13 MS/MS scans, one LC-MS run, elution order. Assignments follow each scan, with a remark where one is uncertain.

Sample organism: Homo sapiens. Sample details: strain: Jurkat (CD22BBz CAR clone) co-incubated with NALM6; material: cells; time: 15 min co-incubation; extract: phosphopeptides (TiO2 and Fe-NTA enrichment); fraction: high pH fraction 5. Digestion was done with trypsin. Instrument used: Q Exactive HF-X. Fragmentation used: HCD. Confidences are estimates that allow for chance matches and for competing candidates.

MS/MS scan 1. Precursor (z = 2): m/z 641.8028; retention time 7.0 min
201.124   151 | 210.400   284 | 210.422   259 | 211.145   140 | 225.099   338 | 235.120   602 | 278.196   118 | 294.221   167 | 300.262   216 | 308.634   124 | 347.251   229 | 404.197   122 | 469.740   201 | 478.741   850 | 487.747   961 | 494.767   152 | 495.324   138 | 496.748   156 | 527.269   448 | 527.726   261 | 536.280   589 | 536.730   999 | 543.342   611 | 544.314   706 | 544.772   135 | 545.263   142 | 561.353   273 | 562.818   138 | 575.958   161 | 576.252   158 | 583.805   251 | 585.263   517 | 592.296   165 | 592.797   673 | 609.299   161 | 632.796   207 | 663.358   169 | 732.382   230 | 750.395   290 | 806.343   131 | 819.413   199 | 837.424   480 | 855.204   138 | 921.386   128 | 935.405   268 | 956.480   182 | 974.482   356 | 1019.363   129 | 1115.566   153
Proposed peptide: LPHSSSS[Phospho]ENIK[Label:2H(4)]
How sure: 80%
Competing matches: LPHSSS[Phospho]SENIK[Label:2H(4)], probability 10%; LPHSS[Phospho]SSENIK[Label:2H(4)], probability 5%
Same sequence; the site is what is uncertain.
Annotated peaks (top candidate): 935.41 is y8; 536.73 is y9++; 585.26 is y10++; 211.15 is b2; 609.30 is b6; 663.36 is y6-H3PO4; 750.40 is y7-H3PO4; 837.42 is y8-H3PO4; 974.48 is y9-H3PO4; 487.75 is y9-H3PO4++; 527.73 is y9-H2O++; 536.28 is y10-H3PO4++; 576.25 is y10-H2O++; 632.80 is p-H2O++

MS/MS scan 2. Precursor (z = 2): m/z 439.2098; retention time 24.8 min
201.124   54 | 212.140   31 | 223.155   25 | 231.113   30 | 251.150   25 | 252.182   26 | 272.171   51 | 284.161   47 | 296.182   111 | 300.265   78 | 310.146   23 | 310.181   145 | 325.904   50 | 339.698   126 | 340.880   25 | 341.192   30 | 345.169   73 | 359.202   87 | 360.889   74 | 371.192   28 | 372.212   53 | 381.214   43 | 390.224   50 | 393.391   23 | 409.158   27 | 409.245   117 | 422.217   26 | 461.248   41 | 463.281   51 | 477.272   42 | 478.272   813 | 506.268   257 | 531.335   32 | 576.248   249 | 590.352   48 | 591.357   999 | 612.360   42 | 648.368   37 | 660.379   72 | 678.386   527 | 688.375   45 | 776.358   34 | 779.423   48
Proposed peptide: TSIS[Phospho]VER[Label:13C(6)]
How sure: 99%
Annotated peaks: 310.18 is y2; 409.25 is y3; 576.25 is y4; 345.17 is y5++; 776.36 is y6; 478.27 is y4-H3PO4; 591.36 is y5-H3PO4; 296.18 is y5-H3PO4++; 678.39 is y6-H3PO4; 339.70 is y6-H3PO4++; 284.16 is b3-H2O; 371.19 is b4-H3PO4; 390.22 is p-H3PO4++; 201.12 is int(SI)

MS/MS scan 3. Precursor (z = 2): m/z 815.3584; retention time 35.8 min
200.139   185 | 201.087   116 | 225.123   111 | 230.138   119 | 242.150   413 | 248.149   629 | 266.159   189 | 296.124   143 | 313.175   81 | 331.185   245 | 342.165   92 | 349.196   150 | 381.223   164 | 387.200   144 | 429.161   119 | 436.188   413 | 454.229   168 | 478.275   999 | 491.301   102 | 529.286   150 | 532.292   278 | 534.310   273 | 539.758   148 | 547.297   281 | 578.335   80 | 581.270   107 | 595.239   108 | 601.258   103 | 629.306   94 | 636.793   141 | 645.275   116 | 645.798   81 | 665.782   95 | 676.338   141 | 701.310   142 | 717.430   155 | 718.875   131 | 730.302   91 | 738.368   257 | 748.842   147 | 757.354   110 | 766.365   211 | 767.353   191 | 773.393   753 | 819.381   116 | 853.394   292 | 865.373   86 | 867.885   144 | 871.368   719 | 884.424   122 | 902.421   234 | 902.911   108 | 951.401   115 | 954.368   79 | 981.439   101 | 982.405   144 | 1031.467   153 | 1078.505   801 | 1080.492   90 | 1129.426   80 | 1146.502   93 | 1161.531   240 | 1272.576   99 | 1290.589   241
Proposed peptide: LQET[Phospho]PQDC[Carbamidomethyl]SGGPVR[Label:13C(6)]
How sure: 99%
Annotated peaks: 491.30 is y5; 578.34 is y6; 738.37 is y7; 853.39 is y8; 981.44 is y9; 1078.51 is y10; 539.76 is y10++; 242.15 is b2; 1161.53 is y11-H3PO4; 581.27 is y11-H3PO4++; 1290.59 is y12-H3PO4; 645.80 is y12-H3PO4++; 225.12 is b2-NH3; 454.23 is b4-H3PO4; 766.37 is p-H3PO4++

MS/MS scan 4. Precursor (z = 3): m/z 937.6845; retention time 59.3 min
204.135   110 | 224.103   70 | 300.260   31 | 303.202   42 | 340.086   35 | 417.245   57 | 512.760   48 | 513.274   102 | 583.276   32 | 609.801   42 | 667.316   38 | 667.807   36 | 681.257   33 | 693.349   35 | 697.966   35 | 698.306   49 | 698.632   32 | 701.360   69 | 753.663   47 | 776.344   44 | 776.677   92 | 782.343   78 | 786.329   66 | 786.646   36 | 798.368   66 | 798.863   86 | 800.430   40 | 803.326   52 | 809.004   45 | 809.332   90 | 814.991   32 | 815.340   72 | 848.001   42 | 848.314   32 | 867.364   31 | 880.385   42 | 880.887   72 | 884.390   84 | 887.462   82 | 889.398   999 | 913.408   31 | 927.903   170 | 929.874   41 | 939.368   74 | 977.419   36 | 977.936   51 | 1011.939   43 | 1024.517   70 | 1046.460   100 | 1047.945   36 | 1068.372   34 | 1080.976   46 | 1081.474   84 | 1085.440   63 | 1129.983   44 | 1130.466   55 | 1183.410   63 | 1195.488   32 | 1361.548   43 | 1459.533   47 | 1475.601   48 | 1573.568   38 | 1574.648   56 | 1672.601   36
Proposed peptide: ATS[Phospho]PSS[Phospho]S[Phospho]VSGDFDDGHHSVSTPGPSR
How sure: 30%
Competing matches: ATS[Phospho]PS[Phospho]SS[Phospho]VSGDFDDGHHSVSTPGPSR, probability 20%; AT[Phospho]S[Phospho]PSSS[Phospho]VSGDFDDGHHSVSTPGPSR, probability 15%; ATS[Phospho]PS[Phospho]S[Phospho]SVSGDFDDGHHSVSTPGPSR, probability 5%
Same sequence; the site is what is uncertain.
Annotated peaks (top candidate): 513.27 is y5; 701.36 is y7; 800.43 is y8; 887.46 is y9; 1024.52 is y10; 512.76 is y10++; 609.80 is y12++; 667.32 is y13++; 798.37 is y15++; 884.39 is y17++; 927.90 is y18++; 977.42 is y19++; 340.09 is b3; 1011.94 is y20-H3PO4++; 798.86 is y15++ M+1

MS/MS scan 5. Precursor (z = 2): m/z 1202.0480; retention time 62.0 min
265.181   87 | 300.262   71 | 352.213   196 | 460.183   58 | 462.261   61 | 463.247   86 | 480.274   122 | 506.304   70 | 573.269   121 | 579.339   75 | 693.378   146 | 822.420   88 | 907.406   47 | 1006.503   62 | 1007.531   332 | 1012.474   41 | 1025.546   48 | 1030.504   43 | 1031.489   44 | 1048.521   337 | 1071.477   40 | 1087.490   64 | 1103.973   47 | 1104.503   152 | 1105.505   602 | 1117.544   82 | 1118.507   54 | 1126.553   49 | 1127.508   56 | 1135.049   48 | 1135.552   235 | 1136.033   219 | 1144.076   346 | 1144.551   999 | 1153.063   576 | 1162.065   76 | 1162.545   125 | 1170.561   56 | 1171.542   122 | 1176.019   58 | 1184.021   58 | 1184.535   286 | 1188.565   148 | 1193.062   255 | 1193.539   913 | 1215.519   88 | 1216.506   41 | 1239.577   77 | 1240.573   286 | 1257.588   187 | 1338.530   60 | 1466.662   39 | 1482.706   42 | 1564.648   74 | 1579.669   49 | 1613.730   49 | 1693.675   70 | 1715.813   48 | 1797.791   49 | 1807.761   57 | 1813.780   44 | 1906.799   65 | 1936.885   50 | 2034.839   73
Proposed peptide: QFSNISFSR[Label:13C(6)]DS[Phospho]PEENVQSNK[Label:2H(4)]
How sure: 98%
Annotated peaks: 265.18 is y2; 352.21 is y3; 480.27 is y4; 579.34 is y5; 693.38 is y6; 822.42 is y7; 1048.52 is y9; 1215.52 is y10; 1579.67 is y13; 1813.78 is y15; 907.41 is y15++; 1188.57 is b10; 462.26 is y4-H2O; 463.25 is y4-NH3; 1030.50 is y9-H2O; 1031.49 is y9-NH3; 1117.54 is y10-H3PO4; 1715.81 is y15-H3PO4; 460.18 is b4-NH3; 573.27 is b5-NH3; 1170.56 is b10-H2O; 1171.54 is b10-NH3; 1257.59 is b11-H3PO4; 1338.53 is b11-NH3; 1564.65 is b13-NH3; 1693.68 is b14-NH3; 1807.76 is b15-NH3; 1906.80 is b16-NH3; 2034.84 is b17-NH3; 1153.06 is p-H3PO4++; 1193.06 is p-H2O++; 1193.54 is p-NH3++

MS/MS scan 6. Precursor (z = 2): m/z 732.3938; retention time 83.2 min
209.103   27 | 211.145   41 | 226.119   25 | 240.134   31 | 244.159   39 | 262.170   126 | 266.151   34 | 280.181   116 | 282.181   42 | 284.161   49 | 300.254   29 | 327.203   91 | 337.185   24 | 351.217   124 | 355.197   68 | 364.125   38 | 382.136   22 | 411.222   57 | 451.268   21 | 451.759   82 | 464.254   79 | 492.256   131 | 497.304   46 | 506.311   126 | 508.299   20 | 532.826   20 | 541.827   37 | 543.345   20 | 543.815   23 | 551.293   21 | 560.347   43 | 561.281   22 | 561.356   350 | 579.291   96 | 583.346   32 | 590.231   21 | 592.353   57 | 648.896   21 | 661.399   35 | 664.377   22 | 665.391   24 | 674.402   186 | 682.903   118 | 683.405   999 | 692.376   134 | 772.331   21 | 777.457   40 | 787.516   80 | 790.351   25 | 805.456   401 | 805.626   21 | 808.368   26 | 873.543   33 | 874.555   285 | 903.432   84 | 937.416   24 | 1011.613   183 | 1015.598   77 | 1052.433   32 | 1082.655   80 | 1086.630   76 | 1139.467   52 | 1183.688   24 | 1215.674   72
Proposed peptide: S[Phospho]LTAHSLLPLAEK[Label:2H(4)]
How sure: 99%
Annotated peaks: 280.18 is y2; 351.22 is y3; 561.36 is y5; 787.52 is y7; 874.56 is y8; 1011.61 is y9; 506.31 is y9++; 1082.66 is y10; 541.83 is y10++; 1183.69 is y11; 592.35 is y11++; 648.90 is y12++; 382.14 is b3; 590.23 is b5; 790.35 is b7; 903.43 is b8; 262.17 is y2-H2O; 543.35 is y5-H2O; 497.30 is y9-H2O++; 532.83 is y10-H2O++; 583.35 is y11-H2O++; 284.16 is b3-H3PO4; 364.13 is b3-H2O; 355.20 is b4-H3PO4; 492.26 is b5-H3PO4; 579.29 is b6-H3PO4; 692.38 is b7-H3PO4; 772.33 is b7-H2O; 805.46 is b8-H3PO4; 451.76 is b9-H3PO4++; 1015.60 is b10-H3PO4; 508.30 is b10-H3PO4++; 1086.63 is b11-H3PO4; 543.82 is b11-H3PO4++; 1215.67 is b12-H3PO4; 683.41 is p-H3PO4++; 209.10 is int(AH); 211.15 is int(LP); 282.18 is int(PLA); 411.22 is int(PLAE); 451.27 is int(HSLL)

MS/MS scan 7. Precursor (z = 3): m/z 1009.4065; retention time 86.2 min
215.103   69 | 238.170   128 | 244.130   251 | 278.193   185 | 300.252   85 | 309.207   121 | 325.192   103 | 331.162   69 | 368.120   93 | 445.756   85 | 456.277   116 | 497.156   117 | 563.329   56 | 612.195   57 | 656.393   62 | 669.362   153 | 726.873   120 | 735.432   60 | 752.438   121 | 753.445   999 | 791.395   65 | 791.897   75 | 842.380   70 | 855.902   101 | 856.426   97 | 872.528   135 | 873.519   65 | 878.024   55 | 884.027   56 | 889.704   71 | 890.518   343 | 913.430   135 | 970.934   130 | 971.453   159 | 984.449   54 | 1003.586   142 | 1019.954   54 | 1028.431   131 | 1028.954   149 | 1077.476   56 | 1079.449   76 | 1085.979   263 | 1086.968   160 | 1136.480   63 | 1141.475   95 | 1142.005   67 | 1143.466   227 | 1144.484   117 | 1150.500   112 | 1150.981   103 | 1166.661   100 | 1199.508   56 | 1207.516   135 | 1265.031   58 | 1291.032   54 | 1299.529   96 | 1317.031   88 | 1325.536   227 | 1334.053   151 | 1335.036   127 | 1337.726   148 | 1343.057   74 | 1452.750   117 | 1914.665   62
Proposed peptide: SGVSS[Phospho]DNEDDDDEEDGNYLHPSLFASK[Label:2H(4)]
How sure: 95%
Annotated peaks: 238.17 is y2; 309.21 is y3; 456.28 is y4; 656.39 is y6; 753.45 is y7; 890.52 is y8; 445.76 is y8++; 1003.59 is y9; 1166.66 is y10; 1337.73 is y12; 669.36 is y12++; 1452.75 is y13; 726.87 is y13++; 791.40 is y14++; 913.43 is y16++; 970.93 is y17++; 1085.98 is y19++; 1150.50 is y20++; 1207.52 is y21++; 1265.03 is y22++; 244.13 is b3; 331.16 is b4; 735.43 is y7-H2O; 1019.95 is y18-NH3++; 1077.48 is y19-NH3++; 1141.48 is y20-H2O++; 1299.53 is y23-H3PO4++; 1343.06 is y24-H3PO4++; 791.90 is y14++ M+1

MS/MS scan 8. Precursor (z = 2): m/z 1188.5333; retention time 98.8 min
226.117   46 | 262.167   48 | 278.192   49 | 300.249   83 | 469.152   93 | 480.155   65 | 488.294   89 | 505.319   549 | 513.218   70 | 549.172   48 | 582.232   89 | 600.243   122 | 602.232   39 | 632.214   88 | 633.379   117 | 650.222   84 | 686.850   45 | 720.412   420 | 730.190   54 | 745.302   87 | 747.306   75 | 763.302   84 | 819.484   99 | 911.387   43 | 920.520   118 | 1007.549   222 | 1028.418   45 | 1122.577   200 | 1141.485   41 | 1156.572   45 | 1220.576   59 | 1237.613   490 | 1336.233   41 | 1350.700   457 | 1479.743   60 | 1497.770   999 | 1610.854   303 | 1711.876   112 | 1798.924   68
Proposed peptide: YS[Phospho]SC[Carbamidomethyl]STIFLDDSTVSQPNLR[Label:13C(6)]
How sure: 55%
Competing matches: YSS[Phospho]C[Carbamidomethyl]STIFLDDSTVSQPNLR[Label:13C(6)], probability 40%
Same sequence; the site is what is uncertain.
Annotated peaks (top candidate): 505.32 is y4; 633.38 is y5; 720.41 is y6; 819.48 is y7; 920.52 is y8; 1007.55 is y9; 1122.58 is y10; 1237.61 is y11; 1350.70 is y12; 1497.77 is y13; 1610.85 is y14; 1711.88 is y15; 1798.92 is y16; 488.29 is y4-NH3; 1220.58 is y11-NH3; 1479.74 is y13-H2O; 480.16 is b4-H3PO4; 226.12 is int(QP)

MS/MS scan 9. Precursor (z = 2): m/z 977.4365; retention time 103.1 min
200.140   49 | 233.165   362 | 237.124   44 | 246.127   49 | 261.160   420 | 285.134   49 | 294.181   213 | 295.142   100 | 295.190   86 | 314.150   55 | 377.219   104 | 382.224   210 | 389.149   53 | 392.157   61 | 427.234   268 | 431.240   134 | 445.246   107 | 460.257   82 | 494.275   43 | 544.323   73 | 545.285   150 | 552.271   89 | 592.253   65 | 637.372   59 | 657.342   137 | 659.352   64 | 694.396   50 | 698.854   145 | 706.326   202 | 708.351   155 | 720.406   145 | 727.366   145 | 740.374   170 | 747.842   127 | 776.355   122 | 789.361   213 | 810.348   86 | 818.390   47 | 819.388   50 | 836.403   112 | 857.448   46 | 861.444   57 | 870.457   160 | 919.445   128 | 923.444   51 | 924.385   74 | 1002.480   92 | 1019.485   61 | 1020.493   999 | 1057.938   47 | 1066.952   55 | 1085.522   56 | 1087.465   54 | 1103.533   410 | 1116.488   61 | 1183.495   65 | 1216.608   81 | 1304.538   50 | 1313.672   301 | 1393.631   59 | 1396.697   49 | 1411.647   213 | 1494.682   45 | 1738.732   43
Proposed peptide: IFTT[Phospho]PLT[Phospho]PSQYYSGSK[Label:2H(4)]
How sure: 95%
Annotated peaks: 295.19 is y3; 382.22 is y4; 545.29 is y5; 708.35 is y6; 836.40 is y7; 923.44 is y8; 1020.49 is y9; 1411.65 is y12; 706.33 is y12++; 261.16 is b2; 818.39 is y7-H2O; 819.39 is y7-NH3; 1002.48 is y9-H2O; 1103.53 is y10-H3PO4; 1183.50 is y10-H2O; 552.27 is y10-H3PO4++; 592.25 is y10-H2O++; 1216.61 is y11-H3PO4; 1313.67 is y12-H3PO4; 1393.63 is y12-H2O; 657.34 is y12-H3PO4++; 1494.68 is y13-H3PO4; 747.84 is y13-H3PO4++; 445.25 is b4-H3PO4; 233.17 is a2; 392.16 is int(T[Phospho]PL)

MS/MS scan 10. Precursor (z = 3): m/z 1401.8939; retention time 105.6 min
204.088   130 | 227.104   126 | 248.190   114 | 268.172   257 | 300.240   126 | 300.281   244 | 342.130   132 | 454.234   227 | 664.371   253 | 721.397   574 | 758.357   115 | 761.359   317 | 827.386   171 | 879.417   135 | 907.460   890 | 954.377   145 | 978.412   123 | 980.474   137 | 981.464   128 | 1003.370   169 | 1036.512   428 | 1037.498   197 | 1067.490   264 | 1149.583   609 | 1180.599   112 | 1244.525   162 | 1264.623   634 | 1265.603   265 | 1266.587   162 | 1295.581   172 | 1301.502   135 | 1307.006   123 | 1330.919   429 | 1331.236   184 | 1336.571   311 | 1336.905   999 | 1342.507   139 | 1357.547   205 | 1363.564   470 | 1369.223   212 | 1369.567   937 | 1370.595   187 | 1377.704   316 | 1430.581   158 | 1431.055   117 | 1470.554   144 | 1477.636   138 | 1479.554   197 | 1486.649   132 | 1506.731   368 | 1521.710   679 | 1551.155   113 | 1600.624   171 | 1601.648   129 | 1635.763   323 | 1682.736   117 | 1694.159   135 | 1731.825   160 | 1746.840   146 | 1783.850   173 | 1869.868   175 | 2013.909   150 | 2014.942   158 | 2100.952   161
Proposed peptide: GWDDGDTR[Label:13C(6)]S[Phospho]EHS[Phospho]YSESGASGSSFEELDLEGEGPLGESR[Label:13C(6)]
How sure: 10%
Competing matches: GWDDGDTR[Label:13C(6)]SEHS[Phospho]YS[Phospho]ESGASGSSFEELDLEGEGPLGESR[Label:13C(6)], probability 10%; GWDDGDTR[Label:13C(6)]S[Phospho]EHSYS[Phospho]ESGASGSSFEELDLEGEGPLGESR[Label:13C(6)], probability 10%; GWDDGDTR[Label:13C(6)]SEHS[Phospho]YSES[Phospho]GASGSSFEELDLEGEGPLGESR[Label:13C(6)], probability 10%
Same sequence; the site is what is uncertain.
Annotated peaks (top candidate): 268.17 is y2; 454.23 is y4; 664.37 is y6; 721.40 is y7; 907.46 is y9; 1036.51 is y10; 1149.58 is y11; 1264.62 is y12; 1377.70 is y13; 1506.73 is y14; 1635.76 is y15; 1869.87 is y17; 2013.91 is y19; 2100.95 is y20; 1266.59 is y25++; 1470.55 is b26++; 978.41 is b9-H3PO4; 1244.53 is b11-H3PO4; 1003.37 is b18-H3PO4++; 1369.22 is p-H3PO4+++; 1369.57 is p-H3PO4+++ M+1

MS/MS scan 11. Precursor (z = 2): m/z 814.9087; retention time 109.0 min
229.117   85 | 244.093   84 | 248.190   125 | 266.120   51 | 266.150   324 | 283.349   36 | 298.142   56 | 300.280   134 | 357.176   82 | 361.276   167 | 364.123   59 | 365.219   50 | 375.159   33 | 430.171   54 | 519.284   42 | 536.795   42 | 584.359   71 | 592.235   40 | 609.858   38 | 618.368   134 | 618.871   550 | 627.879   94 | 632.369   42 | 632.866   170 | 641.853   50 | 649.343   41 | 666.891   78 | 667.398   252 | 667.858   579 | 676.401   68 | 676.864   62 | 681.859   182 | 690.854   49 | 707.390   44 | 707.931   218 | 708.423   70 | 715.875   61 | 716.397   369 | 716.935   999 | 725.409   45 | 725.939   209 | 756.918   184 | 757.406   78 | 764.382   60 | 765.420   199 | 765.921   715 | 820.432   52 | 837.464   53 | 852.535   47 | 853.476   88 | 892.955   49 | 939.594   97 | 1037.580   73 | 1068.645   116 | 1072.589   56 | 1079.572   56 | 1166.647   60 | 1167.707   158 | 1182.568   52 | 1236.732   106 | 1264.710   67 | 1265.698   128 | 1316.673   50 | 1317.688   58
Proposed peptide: VPS[Phospho]VESLFR[Label:13C(6)]S[Phospho]PIK[Label:2H(4)]
How sure: 98%
Annotated peaks: 361.28 is y3; 837.46 is y6; 1037.58 is y8; 519.28 is y8++; 1265.70 is y10; 364.12 is b3; 592.24 is b5; 820.43 is y6-NH3; 939.59 is y8-H3PO4; 1068.65 is y9-H3PO4; 1167.71 is y10-H3PO4; 584.36 is y10-H3PO4++; 667.86 is y11-H3PO4++; 716.40 is y12-H3PO4++; 266.15 is b3-H3PO4; 365.22 is b4-H3PO4; 690.85 is b12-H3PO4++; 765.92 is p-H3PO4++

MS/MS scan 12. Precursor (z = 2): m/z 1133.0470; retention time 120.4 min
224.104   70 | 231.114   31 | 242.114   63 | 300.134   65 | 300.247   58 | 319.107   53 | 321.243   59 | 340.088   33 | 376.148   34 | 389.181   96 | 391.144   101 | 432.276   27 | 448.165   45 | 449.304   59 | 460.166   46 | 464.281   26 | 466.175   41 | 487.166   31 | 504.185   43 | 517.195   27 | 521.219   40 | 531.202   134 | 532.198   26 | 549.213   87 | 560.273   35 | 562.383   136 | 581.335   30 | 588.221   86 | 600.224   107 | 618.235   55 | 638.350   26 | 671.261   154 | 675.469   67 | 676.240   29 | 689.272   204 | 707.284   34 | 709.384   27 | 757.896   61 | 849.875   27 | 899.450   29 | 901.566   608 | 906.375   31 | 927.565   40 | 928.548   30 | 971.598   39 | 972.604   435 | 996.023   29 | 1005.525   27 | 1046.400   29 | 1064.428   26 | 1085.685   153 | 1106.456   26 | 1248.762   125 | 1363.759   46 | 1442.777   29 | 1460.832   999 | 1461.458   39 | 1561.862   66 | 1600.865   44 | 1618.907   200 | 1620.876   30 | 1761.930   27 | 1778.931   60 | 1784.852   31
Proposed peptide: AS[Phospho]TFC[Carbamidomethyl]GTPDYIAPEILQGLK[Label:2H(4)]
How sure: 75%
Competing matches: AST[Phospho]FC[Carbamidomethyl]GTPDYIAPEILQGLK[Label:2H(4)], probability 25%
Same sequence; the site is what is uncertain.
Annotated peaks (top candidate): 321.24 is y3; 449.30 is y4; 562.38 is y5; 675.47 is y6; 901.57 is y8; 972.60 is y9; 1085.69 is y10; 1248.76 is y11; 1363.76 is y12; 1460.83 is y13; 1561.86 is y14; 1618.91 is y15; 1778.93 is y16; 340.09 is b3; 487.17 is b4; 432.28 is y4-NH3; 1600.87 is y15-H2O; 1761.93 is y16-NH3; 1005.53 is y18-NH3++; 242.11 is b3-H3PO4; 389.18 is b4-H3PO4; 549.21 is b5-H3PO4; 707.28 is b7-H3PO4; 319.11 is int(C[Carbamidomethyl]GT); 376.15 is int(PDY); 466.18 is int(TFC[Carbamidomethyl]G); 560.27 is int(PDYIA); 638.35 is int(PEILQG)

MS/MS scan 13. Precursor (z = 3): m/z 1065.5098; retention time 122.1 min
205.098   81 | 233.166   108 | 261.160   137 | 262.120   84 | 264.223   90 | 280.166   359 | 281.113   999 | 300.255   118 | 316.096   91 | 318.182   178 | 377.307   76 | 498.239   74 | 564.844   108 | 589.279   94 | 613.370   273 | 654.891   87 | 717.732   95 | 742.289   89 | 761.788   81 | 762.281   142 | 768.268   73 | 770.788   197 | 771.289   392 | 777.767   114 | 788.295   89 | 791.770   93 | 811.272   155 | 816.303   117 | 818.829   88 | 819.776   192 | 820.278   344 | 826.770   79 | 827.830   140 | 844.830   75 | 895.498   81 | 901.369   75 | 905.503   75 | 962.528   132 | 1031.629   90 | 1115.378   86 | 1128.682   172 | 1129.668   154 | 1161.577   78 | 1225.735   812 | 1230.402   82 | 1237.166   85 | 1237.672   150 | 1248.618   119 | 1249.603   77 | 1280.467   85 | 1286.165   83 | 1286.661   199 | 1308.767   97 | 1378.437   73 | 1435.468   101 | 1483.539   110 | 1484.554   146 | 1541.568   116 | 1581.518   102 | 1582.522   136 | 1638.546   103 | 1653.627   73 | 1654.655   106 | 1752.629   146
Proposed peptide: DMS[Phospho]PLSETEMALGK[Label:2H(4)]DVT[Phospho]PPPETEVVLIK[Label:2H(4)]
How sure: 85%
Annotated peaks: 264.22 is y2; 377.31 is y3; 1031.63 is y9; 1128.68 is y10; 564.84 is y10++; 1225.74 is y11; 613.37 is y11++; 905.50 is y16++; 1286.17 is y23++; 1308.77 is y12-H3PO4; 654.89 is y12-H3PO4++; 1237.17 is y23-H3PO4++; 316.10 is b3-H3PO4; 1237.67 is y23-H3PO4++ M+1; 1286.66 is y23++ M+1